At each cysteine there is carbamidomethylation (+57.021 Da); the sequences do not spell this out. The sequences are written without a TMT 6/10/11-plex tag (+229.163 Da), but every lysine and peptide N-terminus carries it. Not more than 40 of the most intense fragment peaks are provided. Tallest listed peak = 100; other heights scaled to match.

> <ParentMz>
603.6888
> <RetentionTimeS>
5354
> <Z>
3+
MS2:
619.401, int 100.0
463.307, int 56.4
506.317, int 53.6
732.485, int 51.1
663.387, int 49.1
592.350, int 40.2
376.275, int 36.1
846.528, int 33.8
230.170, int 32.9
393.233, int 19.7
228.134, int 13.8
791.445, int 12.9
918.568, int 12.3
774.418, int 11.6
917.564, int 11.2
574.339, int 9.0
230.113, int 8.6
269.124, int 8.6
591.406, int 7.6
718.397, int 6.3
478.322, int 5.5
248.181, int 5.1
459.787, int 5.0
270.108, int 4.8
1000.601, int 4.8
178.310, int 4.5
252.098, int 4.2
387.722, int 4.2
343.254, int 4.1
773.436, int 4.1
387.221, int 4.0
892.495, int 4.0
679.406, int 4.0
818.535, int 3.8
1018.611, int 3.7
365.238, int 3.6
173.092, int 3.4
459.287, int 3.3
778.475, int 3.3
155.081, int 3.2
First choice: YLILNATQAESK
How sure: confident, 99%
Molecular formula: C76[13C]8H139N17[15N]2O24
Precursor mass error: -0.2 ppm
Share of listed intensity explained: 91%
Bond coverage: 11 of 11
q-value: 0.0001
Residues the ladder does not order: none
Fragment matches: 376.275 y1, 463.307 y2, 592.350 y3, 663.387 y4, 791.445 y5, 892.495 y6, 393.233 b1, 506.317 b2, 619.401 b3, 732.485 b4, 846.528 b5, 917.564 b6, 1018.611 b7, 574.339 y3-H2O, 773.436 y5-H2O, 774.418 y5-NH3, 387.221 y5-H2O^2, 1000.601 b7-H2O, 365.238 a1, 478.322 a2, 591.406 a3, 818.535 a5, 155.081 internal AT-H2O, 173.092 internal AT, 228.134 internal LN, 230.113 internal TQ, 230.170 whole tag, 918.568 b6 iso1

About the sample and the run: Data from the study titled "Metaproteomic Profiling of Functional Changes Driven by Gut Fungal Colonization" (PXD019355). Organism(s): Mus musculus. Sample conditions: material: jejunal tissue. Proteolytic enzyme: trypsin. The measurements used Orbitrap Fusion Lumos as the mass spectrometer and HCD for fragmentation.